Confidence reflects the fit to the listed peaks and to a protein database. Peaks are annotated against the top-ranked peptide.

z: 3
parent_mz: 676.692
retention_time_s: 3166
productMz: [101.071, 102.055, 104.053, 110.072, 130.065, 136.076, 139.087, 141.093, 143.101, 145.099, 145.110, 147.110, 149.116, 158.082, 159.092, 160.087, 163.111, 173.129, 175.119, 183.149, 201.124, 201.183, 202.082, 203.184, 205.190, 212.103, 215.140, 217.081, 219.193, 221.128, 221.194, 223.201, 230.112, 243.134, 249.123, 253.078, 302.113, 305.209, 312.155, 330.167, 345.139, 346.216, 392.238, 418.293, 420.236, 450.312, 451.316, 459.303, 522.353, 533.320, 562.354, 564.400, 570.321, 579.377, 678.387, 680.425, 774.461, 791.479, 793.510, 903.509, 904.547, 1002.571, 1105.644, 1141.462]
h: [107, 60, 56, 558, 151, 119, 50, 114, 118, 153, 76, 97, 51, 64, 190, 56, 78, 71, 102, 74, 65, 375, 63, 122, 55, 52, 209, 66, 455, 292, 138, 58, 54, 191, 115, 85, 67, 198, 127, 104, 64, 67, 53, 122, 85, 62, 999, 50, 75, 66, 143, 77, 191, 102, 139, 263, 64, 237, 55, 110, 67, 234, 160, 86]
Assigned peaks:
  451.316 y1 +K[iTRAQ8plex]
  579.377 y2 +Q
  680.425 y3 +T
  793.510 y4 +L
  243.134 b2 +LE
  330.167 b3 +S
  562.354 y2-NH3
  312.155 b3-H2O
  215.140 a2
  345.139 SEQ internal
  101.071 immonium Q
  102.055 immonium E
  159.092 immonium W
Proposed sequence: LESISEQWDFLTQK[iTRAQ8plex], probable
Chemical formula: C85[13C]7H142N21[15N]O29
Calculated monoisotopic mass: 2027.0518 Da
Share of listed intensity explained: 30%
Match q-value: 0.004
Source protein: Spectrin alpha chain (C7M84_018870, A0A3R7LUE4)
Position in protein: 1581-1594
Protein's organism: Penaeus vannamei

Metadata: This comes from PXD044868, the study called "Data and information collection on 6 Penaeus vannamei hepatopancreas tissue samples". The sample derives from Penaeus vannamei. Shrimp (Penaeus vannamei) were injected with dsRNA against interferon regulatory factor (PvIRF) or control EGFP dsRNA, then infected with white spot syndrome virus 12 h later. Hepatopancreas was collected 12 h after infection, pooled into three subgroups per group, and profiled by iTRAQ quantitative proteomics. Sample conditions: material: hepatopancreas; treatment: white spot syndrome virus infection; time: 12 h post infection. Enzyme used for proteolysis: trypsin. Mass spectrometer: Q Exactive HF.